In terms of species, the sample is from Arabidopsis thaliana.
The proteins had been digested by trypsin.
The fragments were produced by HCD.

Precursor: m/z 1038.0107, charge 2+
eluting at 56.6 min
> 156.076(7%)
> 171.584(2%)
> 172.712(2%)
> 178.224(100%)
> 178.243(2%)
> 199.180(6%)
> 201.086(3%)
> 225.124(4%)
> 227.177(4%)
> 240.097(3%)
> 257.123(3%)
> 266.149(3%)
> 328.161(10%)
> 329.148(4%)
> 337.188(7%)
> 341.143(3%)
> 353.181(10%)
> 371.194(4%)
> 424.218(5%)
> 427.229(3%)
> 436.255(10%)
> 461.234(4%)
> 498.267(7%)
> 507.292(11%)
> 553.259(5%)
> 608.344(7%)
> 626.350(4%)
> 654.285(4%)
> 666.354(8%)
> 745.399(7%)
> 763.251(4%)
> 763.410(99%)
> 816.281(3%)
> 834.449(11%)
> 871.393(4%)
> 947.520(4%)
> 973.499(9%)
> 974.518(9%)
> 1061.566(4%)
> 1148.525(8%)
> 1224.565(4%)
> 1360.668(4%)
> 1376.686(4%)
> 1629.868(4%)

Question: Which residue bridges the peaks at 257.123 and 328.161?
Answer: Gap: 71.038 | Match: alanine (A) | Residue mass: 71.037

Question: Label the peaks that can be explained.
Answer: 156.076: y1, 257.123: y2, 328.161: y3, 427.229: y4, 498.267: y5, 666.354: y7, 763.410: y8, 834.449: y9, 947.520: y10, 1061.566: y11, 1376.686: y14, 973.499: y19^2+, 371.194: b3, 745.399: y8-18, 225.124: b2-18, 353.181: b3-18, 424.218: b4-18, 553.259: b5-18, 1224.565: b11-17, 201.086: internal AE, 266.149: internal APP, 329.148: internal QAE, 337.188: internal APPA, 436.255: internal PPAAV, 507.292: internal PPAAVA

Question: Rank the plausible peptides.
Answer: {"ELQAEQNNSNLAPPAAVATH": "99%"}

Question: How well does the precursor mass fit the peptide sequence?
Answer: The mass error is -0.5 ppm, as the calculated m/z is 1038.0112.

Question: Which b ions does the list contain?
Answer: b3.